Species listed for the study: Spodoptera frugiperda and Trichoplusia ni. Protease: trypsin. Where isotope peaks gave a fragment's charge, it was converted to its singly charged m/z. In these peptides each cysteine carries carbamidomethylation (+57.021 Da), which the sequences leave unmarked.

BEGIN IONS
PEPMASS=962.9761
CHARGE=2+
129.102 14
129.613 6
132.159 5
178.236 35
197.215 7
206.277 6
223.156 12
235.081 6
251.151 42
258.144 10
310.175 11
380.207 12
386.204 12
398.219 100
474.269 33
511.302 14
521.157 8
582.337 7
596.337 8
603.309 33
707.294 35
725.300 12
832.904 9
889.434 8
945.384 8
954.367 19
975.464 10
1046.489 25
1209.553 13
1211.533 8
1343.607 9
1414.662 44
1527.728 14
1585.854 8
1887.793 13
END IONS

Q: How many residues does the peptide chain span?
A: 16 amino acid residues.

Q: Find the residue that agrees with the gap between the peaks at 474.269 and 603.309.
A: Gap 129.040: glutamate (E), residue mass 129.043.

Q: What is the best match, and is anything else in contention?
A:
1. FLHLADYDAYIEAQQK [99%]

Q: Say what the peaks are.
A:
ion	m/z
y(4)	474.27
y(5)	603.31
y(11)	1343.61
y(12)	1414.66
y(13)	1527.73
y(14) 2+	832.90
y(15) 2+	889.43
b(3)	398.22
b(4)	511.30
b(5)	582.34
b(8)	975.46
b(9)	1046.49
b(10)	1209.55
y(1)-H2O	129.10
y(2)-NH3	258.14
y(3)-NH3	386.20
b(3)-H2O	380.21
internal LH-CO	223.16
internal LH	251.15

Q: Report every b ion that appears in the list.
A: b3, b4, b5, b8, b9 and b10.